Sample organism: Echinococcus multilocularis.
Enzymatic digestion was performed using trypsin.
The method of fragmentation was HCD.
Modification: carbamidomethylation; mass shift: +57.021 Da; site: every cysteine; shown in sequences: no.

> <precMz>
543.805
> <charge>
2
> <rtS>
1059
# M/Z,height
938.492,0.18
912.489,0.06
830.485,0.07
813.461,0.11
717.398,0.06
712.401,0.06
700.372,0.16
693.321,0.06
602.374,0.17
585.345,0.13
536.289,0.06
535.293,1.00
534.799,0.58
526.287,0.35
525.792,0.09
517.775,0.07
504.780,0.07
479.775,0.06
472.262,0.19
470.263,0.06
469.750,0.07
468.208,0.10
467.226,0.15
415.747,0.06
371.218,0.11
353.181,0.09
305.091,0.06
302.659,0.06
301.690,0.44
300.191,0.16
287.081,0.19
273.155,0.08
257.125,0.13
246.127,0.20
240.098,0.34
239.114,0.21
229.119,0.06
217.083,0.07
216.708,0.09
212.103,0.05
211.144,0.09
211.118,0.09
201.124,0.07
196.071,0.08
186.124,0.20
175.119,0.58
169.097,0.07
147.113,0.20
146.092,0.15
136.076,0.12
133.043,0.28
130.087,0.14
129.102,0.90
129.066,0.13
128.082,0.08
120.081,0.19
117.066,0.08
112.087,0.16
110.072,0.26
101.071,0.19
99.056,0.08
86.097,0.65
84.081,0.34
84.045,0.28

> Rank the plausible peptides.
QQLDLTGRR
Probability correct: 99%

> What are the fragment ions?
Imm-Q-17: 84.05
Imm-L/I: 86.10
a1: 101.07
Imm-R-17: 112.09
y1: 175.12
internal LD-28: 201.12
internal LD: 229.12
b2-18: 239.11
b2-17: 240.10
b2: 257.13
y5^2+: 301.69
b3-17: 353.18
y3-17: 371.22
y7^2+: 415.75
b4-18: 467.23
b4-17: 468.21
internal QLDL: 470.26
y4-17: 472.26
y8^2+: 479.78
p-18^2+: 534.80
p-17^2+: 535.29
y5-17: 585.35
y5: 602.37
y6-17: 700.37
y6: 717.40
y7-17: 813.46
y7: 830.49
b8: 912.49

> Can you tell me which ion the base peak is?
It is p-17^2+ at m/z 535.293: the whole peptide after loss of ammonia.

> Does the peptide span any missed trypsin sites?
The enzyme failed to cut after R8, giving a count of 1.

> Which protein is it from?
Serine/threonine-protein phosphatase PGAM5, mitochondrial (A0A068Y3Q2), residues 109 to 117.